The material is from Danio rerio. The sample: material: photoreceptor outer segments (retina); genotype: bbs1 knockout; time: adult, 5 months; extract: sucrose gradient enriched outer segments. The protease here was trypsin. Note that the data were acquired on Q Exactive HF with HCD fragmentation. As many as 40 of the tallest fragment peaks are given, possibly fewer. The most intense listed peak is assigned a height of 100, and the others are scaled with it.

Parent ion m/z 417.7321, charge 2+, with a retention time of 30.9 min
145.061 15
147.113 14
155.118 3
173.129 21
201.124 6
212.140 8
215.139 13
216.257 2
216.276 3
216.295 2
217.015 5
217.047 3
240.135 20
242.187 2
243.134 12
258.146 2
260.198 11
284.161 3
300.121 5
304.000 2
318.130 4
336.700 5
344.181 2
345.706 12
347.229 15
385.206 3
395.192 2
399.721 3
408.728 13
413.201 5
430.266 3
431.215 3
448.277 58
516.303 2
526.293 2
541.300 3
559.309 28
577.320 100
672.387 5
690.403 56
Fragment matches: 147.11: y1 | 260.20: y2 | 347.23: y3 | 448.28: y4 | 577.32: y5 | 690.40: y6 | 345.71: y6++ | 145.06: b2 | 258.15: b3 | 242.19: y2-H2O | 430.27: y4-H2O | 559.31: y5-H2O | 672.39: y6-H2O | 336.70: y6-H2O++ | 240.14: b3-H2O | 408.73: prec-H2O++ | 173.13: int(SL-CO) | 201.12: int(SL) | 215.14: int(LE-CO) | 243.13: int(LE) | 300.12: int(ETS-H2O) | 318.13: int(ETS) | 344.18: int(LET) | 431.22: int(SLET)
Candidate sequences:
1. GSLETSLK [near certain, 99%]
PTMs: none; Formula: C35H63N9O14; Calculated mass: 833.4494 Da; Error: +0.2 ppm; Bonds covered: 6 of 7; Source protein: Rod outer segment membrane protein 1a isoform X1 (rom1a, A0AC58JI60); Taxon: Danio rerio